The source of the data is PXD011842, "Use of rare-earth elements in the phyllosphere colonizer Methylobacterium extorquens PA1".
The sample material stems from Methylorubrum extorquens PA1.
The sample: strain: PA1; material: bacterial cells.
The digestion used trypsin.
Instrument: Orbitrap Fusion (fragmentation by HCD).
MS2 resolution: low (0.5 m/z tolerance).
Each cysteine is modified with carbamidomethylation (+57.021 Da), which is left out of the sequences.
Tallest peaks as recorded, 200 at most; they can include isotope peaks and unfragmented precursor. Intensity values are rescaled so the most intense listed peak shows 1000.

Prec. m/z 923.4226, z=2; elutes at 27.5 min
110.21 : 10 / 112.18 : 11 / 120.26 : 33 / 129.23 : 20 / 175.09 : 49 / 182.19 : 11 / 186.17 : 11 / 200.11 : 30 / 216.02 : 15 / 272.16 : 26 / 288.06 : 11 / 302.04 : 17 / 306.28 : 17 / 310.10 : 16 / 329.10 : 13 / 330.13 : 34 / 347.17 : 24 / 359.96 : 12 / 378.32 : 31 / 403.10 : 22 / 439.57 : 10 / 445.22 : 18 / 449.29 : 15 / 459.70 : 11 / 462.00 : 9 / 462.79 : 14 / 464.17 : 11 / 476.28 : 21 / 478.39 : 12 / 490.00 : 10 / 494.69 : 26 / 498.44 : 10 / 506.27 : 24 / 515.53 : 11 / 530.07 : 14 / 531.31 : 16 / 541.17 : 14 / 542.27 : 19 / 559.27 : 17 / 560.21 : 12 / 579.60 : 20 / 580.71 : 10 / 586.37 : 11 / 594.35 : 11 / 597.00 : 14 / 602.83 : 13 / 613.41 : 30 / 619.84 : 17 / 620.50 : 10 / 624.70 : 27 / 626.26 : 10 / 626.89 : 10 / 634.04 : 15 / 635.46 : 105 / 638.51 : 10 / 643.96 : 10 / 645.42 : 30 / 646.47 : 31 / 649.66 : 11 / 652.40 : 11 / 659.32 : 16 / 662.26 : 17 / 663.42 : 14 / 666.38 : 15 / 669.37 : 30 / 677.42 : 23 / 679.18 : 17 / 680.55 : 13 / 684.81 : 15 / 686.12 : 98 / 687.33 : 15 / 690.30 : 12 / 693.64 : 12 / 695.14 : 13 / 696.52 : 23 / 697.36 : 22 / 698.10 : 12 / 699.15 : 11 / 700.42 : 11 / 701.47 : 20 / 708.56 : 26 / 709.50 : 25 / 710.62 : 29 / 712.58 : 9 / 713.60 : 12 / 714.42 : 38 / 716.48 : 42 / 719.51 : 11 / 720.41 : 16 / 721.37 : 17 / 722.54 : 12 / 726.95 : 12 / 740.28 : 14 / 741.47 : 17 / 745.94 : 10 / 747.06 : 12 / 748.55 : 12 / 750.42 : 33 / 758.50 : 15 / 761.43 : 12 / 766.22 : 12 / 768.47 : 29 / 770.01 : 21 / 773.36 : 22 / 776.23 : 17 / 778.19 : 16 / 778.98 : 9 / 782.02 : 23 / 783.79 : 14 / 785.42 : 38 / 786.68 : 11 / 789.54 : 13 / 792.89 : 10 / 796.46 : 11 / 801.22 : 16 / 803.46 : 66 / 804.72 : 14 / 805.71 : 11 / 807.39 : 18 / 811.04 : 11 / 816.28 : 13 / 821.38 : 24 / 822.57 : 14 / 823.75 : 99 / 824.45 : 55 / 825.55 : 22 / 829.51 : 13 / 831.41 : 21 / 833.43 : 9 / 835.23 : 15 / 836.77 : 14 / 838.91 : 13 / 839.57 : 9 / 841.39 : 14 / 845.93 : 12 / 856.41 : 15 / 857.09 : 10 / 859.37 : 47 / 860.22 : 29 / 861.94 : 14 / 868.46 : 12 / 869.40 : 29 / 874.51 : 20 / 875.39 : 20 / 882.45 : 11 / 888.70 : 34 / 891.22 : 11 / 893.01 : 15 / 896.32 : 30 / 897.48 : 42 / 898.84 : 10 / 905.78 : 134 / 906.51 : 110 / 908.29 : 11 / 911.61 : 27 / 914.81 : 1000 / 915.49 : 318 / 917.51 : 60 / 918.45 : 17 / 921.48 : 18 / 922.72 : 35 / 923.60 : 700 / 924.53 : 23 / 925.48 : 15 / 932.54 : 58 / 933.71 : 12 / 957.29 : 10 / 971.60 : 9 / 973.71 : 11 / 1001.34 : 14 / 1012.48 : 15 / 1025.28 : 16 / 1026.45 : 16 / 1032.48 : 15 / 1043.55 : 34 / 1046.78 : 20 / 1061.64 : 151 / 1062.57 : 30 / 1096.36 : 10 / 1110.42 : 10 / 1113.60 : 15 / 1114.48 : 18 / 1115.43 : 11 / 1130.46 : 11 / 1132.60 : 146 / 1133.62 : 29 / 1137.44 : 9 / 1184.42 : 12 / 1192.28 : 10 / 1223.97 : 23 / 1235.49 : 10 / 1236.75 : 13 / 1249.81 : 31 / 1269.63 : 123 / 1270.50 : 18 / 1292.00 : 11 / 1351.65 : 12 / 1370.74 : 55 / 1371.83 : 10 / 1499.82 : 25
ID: QAFETHAEESANQVER, almost certain, 99%
Elemental formula: C76H116N24O30
Theoretical neutral mass: 1844.8289 Da
Matched intensity: 38%
Bonds covered: 11 of 15
Identified fragments: 175.09 is y1 | 645.42 is y5 | 716.48 is y6 | 803.46 is y7 | 932.54 is y8 | 1061.64 is y9 | 1132.60 is y10 | 1269.63 is y11 | 635.46 is y11^2+ | 1370.74 is y12 | 686.12 is y12^2+ | 1499.82 is y13 | 750.42 is y13^2+ | 823.75 is y14^2+ | 200.11 is b2 | 347.17 is b3 | 476.28 is b4 | 714.42 is b6 | 785.42 is b7 | 696.52 is b6-H2O | 768.47 is b7-NH3 | 897.48 is b8-NH3 | 914.81 is p-H2O^2+ | 120.26 is immonium F | 933.71 is y8 iso1 | 1062.57 is y9 iso1 | 1133.62 is y10 iso1 | 1270.50 is y11 iso1 | 1371.83 is y12 iso1